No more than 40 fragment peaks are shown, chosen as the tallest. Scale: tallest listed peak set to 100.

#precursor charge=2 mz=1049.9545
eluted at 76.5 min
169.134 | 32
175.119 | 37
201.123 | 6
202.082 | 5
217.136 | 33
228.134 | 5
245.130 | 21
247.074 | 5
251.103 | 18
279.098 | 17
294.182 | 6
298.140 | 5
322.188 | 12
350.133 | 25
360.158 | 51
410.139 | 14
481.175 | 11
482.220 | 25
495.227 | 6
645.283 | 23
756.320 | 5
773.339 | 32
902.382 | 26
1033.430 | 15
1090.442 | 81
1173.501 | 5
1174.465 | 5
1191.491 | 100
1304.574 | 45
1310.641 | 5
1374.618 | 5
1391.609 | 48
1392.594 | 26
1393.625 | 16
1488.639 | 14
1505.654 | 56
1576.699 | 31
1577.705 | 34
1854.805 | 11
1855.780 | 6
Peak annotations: 175.119 (y1), 201.123 (int. SL), 202.082 (int. NS), 217.136 (a2), 245.130 (b2), 247.074 (int. MD), 251.103 (int. DY-CO), 279.098 (int. DY), 322.188 (y2), 350.133 (int. DYA), 360.158 (b3), 410.139 (int. MDY), 481.175 (int. MDYA), 482.220 (y3), 645.283 (y4), 756.320 (y5-NH3), 773.339 (y5), 902.382 (y6), 1033.430 (y7), 1090.442 (y8), 1174.465 (y9-NH3), 1191.491 (y9), 1304.574 (y10), 1391.609 (y11), 1488.639 (y12-NH3), 1505.654 (y12), 1576.699 (y13), 1577.705 (y13 13C)
Best match: LMDYANSLTGMEQYC[Carbamidomethyl]FR
Match confidence: very high, 99%
PTMs: carbamidomethylation on C15
Molecular formula: C90H135N23O29S3
Theoretical neutral mass: 2097.8958 Da
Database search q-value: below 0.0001
Order not shown by the fragments: L1-M2

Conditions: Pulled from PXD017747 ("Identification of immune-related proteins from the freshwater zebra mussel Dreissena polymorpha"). This sample is of Dreissena polymorpha origin. Protease used: trypsin. For these measurements the instrument was Q Exactive HF.